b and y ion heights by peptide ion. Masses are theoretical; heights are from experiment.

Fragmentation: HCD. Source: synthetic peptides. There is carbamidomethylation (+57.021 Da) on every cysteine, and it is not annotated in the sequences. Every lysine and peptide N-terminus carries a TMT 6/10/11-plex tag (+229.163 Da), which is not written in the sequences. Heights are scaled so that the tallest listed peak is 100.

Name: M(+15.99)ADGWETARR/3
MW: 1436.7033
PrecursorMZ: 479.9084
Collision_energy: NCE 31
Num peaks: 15
175.119 17 y1+
252.156 22 y4++
316.677 3 y5++
377.206 2 b1+
402.257 3 y3+
409.717 2 y6++
438.228 100 y7++
448.243 5 b2+
495.741 3 y8++
503.305 8 y4+
531.260 16 y9++
563.270 14 b3+
620.291 10 b4+
806.370 5 b5+
935.413 3 b6+

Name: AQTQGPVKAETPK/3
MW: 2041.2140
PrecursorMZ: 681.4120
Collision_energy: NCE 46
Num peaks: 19
301.207 67 b1+
376.276 32 y1+
429.266 58 b2+
473.328 100 y2+
530.314 29 b3+
566.361 3 y6++
574.376 22 y3+
634.890 10 b8++
658.372 33 b4+
664.421 3 y8++
670.409 5 b9++
692.932 4 y9++
703.419 10 y4+
715.394 39 b5+
734.930 8 b10++
774.456 21 y5+
785.454 4 b11++
812.446 7 b6+
911.515 18 b7+

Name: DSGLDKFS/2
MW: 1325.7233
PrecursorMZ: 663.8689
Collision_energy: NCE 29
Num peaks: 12
345.197 46 b1+
432.229 13 b2+
489.251 7 b3+
537.813 47 b6++
602.335 12 b4+
610.376 90 y3+
611.348 66 b7++
717.362 100 b5+
725.403 10 y4+
838.487 3 y5+
895.509 10 y6+
982.541 30 y7+

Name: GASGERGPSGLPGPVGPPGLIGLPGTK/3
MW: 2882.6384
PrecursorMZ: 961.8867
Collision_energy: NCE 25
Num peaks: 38
316.202 3 y4++
376.276 4 y1+
514.770 3 b9++
534.345 3 y3+
599.823 12 b11++
631.398 70 y4+
639.903 37 y11++
648.349 2 b12++
668.414 21 y12++
676.860 6 b13++
725.386 4 b14++
744.482 5 y5+
766.474 7 y14++
774.920 28 b15++
801.503 27 y6+
803.431 31 b16++
843.511 59 y16++
851.957 13 b17++
900.053 3 y17++
914.587 16 y7+
928.994 6 b19++
985.536 36 b20++
1020.606 2 y20++
1027.671 3 y8+
1042.078 42 b21++
1070.589 19 b22++
1084.693 3 y9+
1127.131 100 b23++
1181.745 11 y10+
1198.638 29 b11+
1220.200 3 y24++
1263.716 4 y25++
1278.798 10 y11+
1335.820 13 y12+
1352.712 4 b13+
1548.833 11 b15+
1605.855 16 b16+
1686.015 3 y16+

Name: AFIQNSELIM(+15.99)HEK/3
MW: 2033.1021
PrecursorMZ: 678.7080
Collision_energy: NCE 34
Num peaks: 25
301.207 10 b1+
321.692 63 y3++
376.276 60 y1+
395.210 40 y4++
448.276 22 b2+
451.752 18 y5++
505.318 80 y2+
508.294 15 y6++
561.360 37 b3+
572.815 2 y7++
616.331 2 y8++
642.377 100 y3+
689.418 38 b4+
765.403 2 b11++
789.413 30 y4+
803.461 22 b5+
829.924 3 b12++
867.458 2 y12++
890.493 12 b6+
902.497 8 y5+
1015.581 3 y6+
1019.536 65 b7+
1132.620 43 b8+
1245.704 15 b9+
1392.740 3 b10+